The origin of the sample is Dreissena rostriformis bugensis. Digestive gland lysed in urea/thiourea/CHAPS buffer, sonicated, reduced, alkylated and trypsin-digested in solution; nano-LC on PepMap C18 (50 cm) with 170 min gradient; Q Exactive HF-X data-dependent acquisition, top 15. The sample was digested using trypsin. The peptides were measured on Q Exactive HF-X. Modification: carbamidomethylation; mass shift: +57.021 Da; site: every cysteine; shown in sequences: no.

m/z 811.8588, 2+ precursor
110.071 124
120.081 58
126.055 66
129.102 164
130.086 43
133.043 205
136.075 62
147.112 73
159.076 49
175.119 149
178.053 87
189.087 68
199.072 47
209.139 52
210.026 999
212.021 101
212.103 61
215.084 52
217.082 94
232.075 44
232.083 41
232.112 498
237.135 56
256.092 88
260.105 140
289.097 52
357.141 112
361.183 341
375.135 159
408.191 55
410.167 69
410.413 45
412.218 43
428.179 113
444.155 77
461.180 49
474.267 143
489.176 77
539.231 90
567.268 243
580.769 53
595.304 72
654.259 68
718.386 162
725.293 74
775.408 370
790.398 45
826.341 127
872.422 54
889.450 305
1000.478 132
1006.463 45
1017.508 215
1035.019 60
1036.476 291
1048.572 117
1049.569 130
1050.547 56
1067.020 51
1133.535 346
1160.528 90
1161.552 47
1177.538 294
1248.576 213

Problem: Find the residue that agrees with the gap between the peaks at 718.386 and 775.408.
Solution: Observed difference: 57.022. Matching residue: glycine (G). Residue mass: 57.021.

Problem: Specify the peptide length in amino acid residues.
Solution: It has 15 residues.

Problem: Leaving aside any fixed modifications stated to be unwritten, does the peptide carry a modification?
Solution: No, nothing to report.

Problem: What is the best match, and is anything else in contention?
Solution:
1) DTGTACQNGPFLGER [0.90]

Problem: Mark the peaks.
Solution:
  120.081 F immonium
  133.043 C(cam) immonium
  175.119 y1
  189.087 a2
  199.072 b2-H2O
  217.082 b2
  256.092 b3-H2O
  357.141 b4-H2O
  361.183 y3
  428.179 b5-H2O
  461.180 TACQ internal
  474.267 y4
  718.386 y6
  775.408 y7
  872.422 y8-NH3
  889.450 y8
  1000.478 y9-NH3
  1017.508 y9
  1177.538 y10
  1248.576 y11